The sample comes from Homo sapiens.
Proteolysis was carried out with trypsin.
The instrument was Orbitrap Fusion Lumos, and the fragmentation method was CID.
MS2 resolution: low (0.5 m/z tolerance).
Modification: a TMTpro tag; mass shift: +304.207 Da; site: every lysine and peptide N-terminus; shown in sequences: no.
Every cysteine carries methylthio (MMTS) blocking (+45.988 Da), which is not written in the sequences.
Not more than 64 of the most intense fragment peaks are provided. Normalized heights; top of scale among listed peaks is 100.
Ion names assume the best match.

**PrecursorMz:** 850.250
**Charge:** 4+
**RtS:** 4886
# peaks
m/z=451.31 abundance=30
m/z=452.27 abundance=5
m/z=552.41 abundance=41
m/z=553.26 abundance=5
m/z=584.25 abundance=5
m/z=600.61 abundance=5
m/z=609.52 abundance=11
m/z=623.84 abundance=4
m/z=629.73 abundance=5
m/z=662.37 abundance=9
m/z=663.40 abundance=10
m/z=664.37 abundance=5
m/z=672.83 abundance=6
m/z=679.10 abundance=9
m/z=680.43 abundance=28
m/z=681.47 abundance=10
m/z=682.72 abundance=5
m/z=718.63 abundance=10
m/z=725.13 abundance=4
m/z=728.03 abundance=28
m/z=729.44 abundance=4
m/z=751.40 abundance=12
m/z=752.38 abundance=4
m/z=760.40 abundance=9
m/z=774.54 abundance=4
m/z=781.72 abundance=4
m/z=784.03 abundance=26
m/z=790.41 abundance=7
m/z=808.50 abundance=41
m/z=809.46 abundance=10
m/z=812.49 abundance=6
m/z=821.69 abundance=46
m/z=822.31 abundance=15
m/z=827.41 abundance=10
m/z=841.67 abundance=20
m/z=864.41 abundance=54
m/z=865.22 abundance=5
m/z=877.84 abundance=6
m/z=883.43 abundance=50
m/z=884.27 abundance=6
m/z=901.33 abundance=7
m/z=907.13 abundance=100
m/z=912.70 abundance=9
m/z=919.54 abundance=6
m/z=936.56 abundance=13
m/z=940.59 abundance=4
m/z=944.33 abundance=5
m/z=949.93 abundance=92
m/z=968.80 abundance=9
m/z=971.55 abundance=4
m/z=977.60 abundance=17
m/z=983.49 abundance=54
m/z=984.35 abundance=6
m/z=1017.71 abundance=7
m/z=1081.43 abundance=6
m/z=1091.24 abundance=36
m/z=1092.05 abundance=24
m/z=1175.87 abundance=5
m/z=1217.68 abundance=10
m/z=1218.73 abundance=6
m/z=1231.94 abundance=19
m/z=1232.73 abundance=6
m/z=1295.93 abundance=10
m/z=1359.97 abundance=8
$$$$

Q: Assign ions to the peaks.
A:
- 451.31: y1
- 552.41: y2
- 680.43: y3
- 751.40: y4
- 808.50: y5
- 936.56: y6
- 1217.68: y9
- 609.52: y9^2+
- 725.13: b8^2+
- 1017.71: b13^2+
- 679.10: b13^3+
- 1091.24: b14^2+
- 728.03: b14^3+
- 760.40: b15^3+
- 784.03: b16^3+
- 1231.94: b17^2+
- 821.69: b17^3+
- 1295.93: b18^2+
- 864.41: b18^3+
- 883.43: b19^3+
- 1359.97: b20^2+
- 907.13: b20^3+
- 949.93: b21^3+
- 983.49: b22^3+
- 662.37: y3-H2O
- 663.40: y3-NH3
- 790.41: y5-H2O
- 452.27: y1 iso1
- 553.26: y2 iso1
- 664.37: y3-NH3 iso1
- 681.47: y3 iso1
- 752.38: y4 iso1
- 809.46: y5 iso1
- 1218.73: y9 iso1

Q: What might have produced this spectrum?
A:
1. IGYPKPALLHSTFFPALQGAQTK [99%]